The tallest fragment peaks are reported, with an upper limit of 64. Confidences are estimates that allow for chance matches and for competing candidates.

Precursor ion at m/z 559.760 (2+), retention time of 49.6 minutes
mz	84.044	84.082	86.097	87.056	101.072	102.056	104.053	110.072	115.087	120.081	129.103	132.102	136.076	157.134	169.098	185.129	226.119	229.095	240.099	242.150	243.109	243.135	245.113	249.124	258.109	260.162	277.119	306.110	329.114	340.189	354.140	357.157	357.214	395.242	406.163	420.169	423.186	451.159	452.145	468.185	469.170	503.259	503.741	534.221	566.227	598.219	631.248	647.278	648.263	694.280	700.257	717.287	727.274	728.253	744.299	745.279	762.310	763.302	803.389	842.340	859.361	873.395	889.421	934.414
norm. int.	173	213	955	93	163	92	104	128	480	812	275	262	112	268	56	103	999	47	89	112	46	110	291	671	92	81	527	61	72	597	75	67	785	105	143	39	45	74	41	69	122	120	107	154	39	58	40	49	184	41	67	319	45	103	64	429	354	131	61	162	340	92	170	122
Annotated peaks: y1 +I at 132.102 | y2 +Q at 260.162 | y3 +P at 357.214 | b2 +FE at 277.119 | b3 +E at 406.163 | b4 +Q at 534.221 | b5 +N at 648.263 | b6 +N at 762.310 | b7 +P at 859.361 | y2-H2O at 242.150 | y2-NH3 at 243.135 | y3-NH3 at 340.189 | b6-H2O at 744.299 | b6-NH3 at 745.279 | b7-NH3 at 842.340 | a2 at 249.124 | int. PQ at 226.119 | int. NN at 229.095 | int. EQ-H2O at 240.099 | int. QN at 243.109 | int. EQ at 258.109 | immonium E-H2O at 84.044 | immonium L/I at 86.097 | immonium N at 87.056 | immonium Q at 101.072 | immonium E at 102.056 | immonium F at 120.081
Matches:
  FEEQNNPQI 99%
Molecular formula: C48H71N13O18
Cleavages seen: 7 of 8
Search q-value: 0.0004
Species: Homo sapiens
Observed mass: 1117.505 Da

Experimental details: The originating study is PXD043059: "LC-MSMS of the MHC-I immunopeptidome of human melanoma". The sample was sourced from Homo sapiens. The sample: extract: MHC class I immunoprecipitated peptides. The workflow contained no protease digestion step. The mass spectrometer used for acquisition was orbitrap.